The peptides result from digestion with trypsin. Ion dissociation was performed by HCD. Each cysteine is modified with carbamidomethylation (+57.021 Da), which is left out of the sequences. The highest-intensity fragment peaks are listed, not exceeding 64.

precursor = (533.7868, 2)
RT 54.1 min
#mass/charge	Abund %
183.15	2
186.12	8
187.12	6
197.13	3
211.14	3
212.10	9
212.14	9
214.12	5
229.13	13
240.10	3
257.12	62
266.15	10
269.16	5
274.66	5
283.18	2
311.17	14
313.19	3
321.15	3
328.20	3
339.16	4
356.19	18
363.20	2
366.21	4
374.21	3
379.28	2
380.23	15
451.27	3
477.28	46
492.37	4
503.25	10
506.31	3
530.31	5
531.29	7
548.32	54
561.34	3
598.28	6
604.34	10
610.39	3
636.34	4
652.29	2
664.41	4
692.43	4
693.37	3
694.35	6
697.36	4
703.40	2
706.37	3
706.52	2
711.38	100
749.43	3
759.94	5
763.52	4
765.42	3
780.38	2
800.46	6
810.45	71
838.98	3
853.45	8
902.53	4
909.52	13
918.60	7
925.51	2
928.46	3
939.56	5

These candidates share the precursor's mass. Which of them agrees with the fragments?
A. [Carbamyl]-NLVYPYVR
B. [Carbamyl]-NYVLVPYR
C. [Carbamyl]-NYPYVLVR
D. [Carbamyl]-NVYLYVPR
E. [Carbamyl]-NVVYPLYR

Candidate E, [Carbamyl]-NVVYPLYR. Matched b and y fragment ions: 2 for A, 1 for B, 1 for C, 3 for D and 8 for E.

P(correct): 99%
Assignments: internal PL-CO 183.15 | internal PL 211.14 | a2 229.13 | b2-NH3 240.10 | b2 257.12 | y4-NH3 2+ 266.15 | y4 2+ 274.66 | y2-NH3 321.15 | a3 328.20 | b3-NH3 339.16 | b3 356.19 | internal YPL 374.21 | y3 451.27 | y4-H2O 530.31 | y4-NH3 531.29 | y4 548.32 | y5-NH3 694.35 | y5 711.38 | y6 810.45 | y7 909.52